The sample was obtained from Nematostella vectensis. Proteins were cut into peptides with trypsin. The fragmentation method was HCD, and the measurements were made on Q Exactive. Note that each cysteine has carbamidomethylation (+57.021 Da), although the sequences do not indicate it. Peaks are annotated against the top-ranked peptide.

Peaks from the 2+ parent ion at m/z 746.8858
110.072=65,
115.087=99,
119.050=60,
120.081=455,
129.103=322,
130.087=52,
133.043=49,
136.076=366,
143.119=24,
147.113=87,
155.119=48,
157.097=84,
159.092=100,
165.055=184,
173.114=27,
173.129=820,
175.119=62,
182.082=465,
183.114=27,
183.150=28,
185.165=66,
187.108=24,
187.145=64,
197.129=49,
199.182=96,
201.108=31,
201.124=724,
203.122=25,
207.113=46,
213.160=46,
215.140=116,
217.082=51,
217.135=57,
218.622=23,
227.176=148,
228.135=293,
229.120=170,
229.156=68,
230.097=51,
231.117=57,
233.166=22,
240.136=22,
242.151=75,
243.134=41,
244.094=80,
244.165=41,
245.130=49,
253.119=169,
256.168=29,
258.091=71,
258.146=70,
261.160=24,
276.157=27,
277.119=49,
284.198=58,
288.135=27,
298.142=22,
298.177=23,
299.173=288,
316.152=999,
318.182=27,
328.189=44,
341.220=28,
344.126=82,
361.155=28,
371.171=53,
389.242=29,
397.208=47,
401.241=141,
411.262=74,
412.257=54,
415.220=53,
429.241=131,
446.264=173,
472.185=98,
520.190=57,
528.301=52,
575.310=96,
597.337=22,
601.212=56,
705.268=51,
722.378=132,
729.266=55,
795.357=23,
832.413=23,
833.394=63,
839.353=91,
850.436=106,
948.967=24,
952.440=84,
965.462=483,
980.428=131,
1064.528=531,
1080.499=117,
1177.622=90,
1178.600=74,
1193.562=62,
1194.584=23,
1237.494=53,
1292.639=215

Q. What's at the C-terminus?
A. Lysine, i.e. K.

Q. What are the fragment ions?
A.
ion	m/z
y1	147.113
y2	276.157
y3	389.242
y4	446.264
y5	575.310
y6	722.378
y7	850.436
y8	965.462
y9	1064.528
y10	1177.622
y11	1292.639
b2	201.124
b3	316.152
b4	429.241
b5	528.301
y1-H2O	129.103
y1-NH3	130.087
y2-H2O	258.146
y7-H2O	832.413
y7-NH3	833.394
b2-H2O	183.114
b3-H2O	298.142
a2	173.129
a4	401.241
int IV-CO	185.165
int IV	213.160
int LE-CO	215.140
int LD	229.120
int LE	243.134
int DQ	244.094
int FE	277.119
int DIV	328.189
Imm-F	120.081

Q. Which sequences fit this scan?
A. SLDIVDQFEGLEK 0.99

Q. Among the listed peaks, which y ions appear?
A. y1, y2, y3, y4, y5, y6, y7, y8, y9, y10 and y11.

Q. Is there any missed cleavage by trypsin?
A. Count: 0.